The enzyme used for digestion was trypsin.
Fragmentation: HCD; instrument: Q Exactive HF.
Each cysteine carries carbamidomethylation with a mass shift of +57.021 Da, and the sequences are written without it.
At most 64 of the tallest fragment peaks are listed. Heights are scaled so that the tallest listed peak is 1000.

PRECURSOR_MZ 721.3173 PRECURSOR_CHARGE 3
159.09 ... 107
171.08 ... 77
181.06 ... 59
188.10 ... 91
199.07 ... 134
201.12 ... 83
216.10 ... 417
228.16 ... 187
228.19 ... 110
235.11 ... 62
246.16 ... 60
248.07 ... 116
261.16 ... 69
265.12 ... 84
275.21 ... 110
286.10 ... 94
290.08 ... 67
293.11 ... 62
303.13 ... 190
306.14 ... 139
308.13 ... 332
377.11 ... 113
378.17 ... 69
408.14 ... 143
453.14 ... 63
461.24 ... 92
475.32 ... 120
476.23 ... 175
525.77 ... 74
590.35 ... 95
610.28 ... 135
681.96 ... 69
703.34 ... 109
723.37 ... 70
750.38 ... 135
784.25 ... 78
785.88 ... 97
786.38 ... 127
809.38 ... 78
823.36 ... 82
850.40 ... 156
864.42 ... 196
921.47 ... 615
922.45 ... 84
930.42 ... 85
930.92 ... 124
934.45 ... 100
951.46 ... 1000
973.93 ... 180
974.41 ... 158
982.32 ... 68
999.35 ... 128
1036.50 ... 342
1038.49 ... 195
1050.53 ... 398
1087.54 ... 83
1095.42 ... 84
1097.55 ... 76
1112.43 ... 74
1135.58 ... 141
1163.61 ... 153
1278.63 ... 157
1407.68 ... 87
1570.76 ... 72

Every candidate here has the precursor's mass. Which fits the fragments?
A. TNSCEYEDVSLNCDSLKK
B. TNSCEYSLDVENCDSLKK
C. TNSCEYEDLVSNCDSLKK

Select C (TNSCEYEDLVSNCDSLKK). Per candidate, the matched b and y ions number 16 for A, 13 for B and 21 for C.

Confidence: very high, 99%
Matched peaks:
  951.46 y8
  216.10 b2
  1050.53 y9
  864.42 y7
  303.13 b3
  973.93 y16++
  476.23 y8++
  1278.63 y11
  850.40 y14++
  1163.61 y10
  408.14 YED internal
  750.38 y6
  199.07 b2-NH3
  999.35 b8
  786.38 y13++ isotope
  930.92 y15++ isotope
  475.32 y4
  248.07 SC internal
  377.11 SCE internal
  275.21 y2
  785.88 y13++
  590.35 y5
  286.10 b3-NH3
  188.10 a2
  1407.68 y12
  930.42 y15++
  265.12 EY-CO internal
  201.12 SL internal
  525.77 y9++
  1112.43 b9
  1570.76 y13
  982.32 b8-NH3
  290.08 CE internal
  453.14 CEY internal
  293.11 EY internal